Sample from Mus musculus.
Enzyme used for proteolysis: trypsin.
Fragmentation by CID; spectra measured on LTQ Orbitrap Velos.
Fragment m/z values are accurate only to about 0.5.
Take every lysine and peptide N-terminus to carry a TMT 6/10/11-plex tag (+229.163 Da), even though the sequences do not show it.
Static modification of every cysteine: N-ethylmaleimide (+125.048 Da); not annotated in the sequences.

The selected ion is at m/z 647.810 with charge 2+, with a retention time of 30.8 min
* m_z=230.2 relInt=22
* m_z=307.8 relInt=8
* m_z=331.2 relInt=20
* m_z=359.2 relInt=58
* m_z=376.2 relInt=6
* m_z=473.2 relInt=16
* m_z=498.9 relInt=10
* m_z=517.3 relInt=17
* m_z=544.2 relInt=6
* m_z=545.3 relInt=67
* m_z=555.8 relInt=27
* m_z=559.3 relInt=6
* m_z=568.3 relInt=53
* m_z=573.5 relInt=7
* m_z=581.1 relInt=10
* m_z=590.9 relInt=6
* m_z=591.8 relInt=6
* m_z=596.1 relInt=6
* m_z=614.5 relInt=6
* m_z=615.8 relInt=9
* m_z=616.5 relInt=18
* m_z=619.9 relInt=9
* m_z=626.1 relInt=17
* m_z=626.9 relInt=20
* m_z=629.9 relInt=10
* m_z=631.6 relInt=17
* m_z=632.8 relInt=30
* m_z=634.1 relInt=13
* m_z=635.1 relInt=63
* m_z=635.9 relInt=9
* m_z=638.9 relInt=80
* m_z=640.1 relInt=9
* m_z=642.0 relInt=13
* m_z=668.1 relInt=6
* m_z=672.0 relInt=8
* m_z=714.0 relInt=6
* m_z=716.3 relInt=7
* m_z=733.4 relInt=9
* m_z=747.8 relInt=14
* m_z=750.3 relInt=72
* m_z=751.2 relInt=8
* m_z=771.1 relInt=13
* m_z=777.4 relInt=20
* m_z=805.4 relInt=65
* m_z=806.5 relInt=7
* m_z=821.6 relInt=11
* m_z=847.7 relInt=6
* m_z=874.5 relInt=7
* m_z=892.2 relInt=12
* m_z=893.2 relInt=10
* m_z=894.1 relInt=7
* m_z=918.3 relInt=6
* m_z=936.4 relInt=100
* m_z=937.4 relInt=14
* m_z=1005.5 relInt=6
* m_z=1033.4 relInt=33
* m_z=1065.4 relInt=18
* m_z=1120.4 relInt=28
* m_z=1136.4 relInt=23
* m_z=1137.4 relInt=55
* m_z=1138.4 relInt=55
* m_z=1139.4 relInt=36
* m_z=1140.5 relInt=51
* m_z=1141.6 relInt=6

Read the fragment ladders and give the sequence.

Precursor (2+) at m/z 647.810: neutral mass 1293.605 Da.

b ladder, starting at 1.007 for a proton, read from the N-terminus:
b1 359.2: +358.2 = E with the terminal +229.16
b2 545.3: +186.1 = W
b4 805.4: +260.1 = possibly E + M, or F + L/I, or L/I + M(+15.99), or P + Y
b5 1033.4: +228.0 = C(+125.05)
b6 1120.4: +87.0 = S
How far from the last b ion to MH+ minus water? 156.2 = R

Sequence with mass gaps: EW[gap 260.1]CSR.

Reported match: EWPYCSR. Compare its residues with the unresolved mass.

260.1: PY, 260.116 by calculation
The peptide's calculated mass is 1293.601 Da.

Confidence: high, 99%
Fragment ions:
936.4 y6
638.9 precursor-H2O²⁺
750.3 y5
545.3 b2
805.4 b4
359.2 b1
1033.4 b5
1120.4 b6
777.4 a4
331.2 a1
517.3 a2
473.2 y3-NH3
937.4 y6 M+1
751.2 y5 M+1
806.5 b4 M+1
1005.5 a5
918.3 y6-H2O
614.5 a3